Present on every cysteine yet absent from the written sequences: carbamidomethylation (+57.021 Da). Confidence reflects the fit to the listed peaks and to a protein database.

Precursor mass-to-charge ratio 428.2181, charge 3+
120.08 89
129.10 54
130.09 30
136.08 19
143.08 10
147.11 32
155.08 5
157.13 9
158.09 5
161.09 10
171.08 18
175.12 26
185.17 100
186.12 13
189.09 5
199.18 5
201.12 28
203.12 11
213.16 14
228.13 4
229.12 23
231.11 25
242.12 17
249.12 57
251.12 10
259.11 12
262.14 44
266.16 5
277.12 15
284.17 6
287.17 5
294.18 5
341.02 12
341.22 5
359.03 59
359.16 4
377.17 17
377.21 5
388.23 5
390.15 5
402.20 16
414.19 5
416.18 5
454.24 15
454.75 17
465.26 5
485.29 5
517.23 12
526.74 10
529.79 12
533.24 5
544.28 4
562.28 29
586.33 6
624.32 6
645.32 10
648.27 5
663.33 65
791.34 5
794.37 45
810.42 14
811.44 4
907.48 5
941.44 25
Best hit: LVEFMTGKDDK
Assignment confidence: 99%
Molecular formula: C56H91N13O19S
Monoisotopic mass: 1281.6275 Da
Error: +3.9 ppm
Explained intensity: 65%
Bonds covered: 8 of 10
Precursor neutral mass: 1281.632 Da
Annotated peaks:
* 147.11 = y1
* 262.14 = y2
* 377.17 = y3
* 189.09 = y3++
* 562.28 = y5
* 663.33 = y6
* 794.37 = y7
* 941.44 = y8
* 213.16 = b2
* 129.10 = y1-H2O
* 130.09 = y1-NH3
* 359.16 = y3-H2O
* 544.28 = y5-H2O
* 645.32 = y6-H2O
* 526.74 = y9-H2O++
* 185.17 = a2
* 186.12 = internal-GK
* 201.12 = internal-VE-CO
* 229.12 = internal-VE
* 249.12 = internal-EF-CO
* 259.11 = internal-EF-H2O
* 277.12 = internal-EF
* 287.17 = internal-TGK
* 402.20 = internal-TGKD
* 416.18 = internal-GKDD
* 120.08 = immonium F

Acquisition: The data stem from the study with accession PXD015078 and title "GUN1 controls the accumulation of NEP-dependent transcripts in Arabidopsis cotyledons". The sample under study is from Arabidopsis thaliana. The sample: strain: Col-0; genotype: wild type; material: seedlings (cotyledons); treatment: none (no lincomycin); time: 6 days after sowing; extract: soluble protein fraction. The digest was prepared with trypsin. Measured on Q Exactive.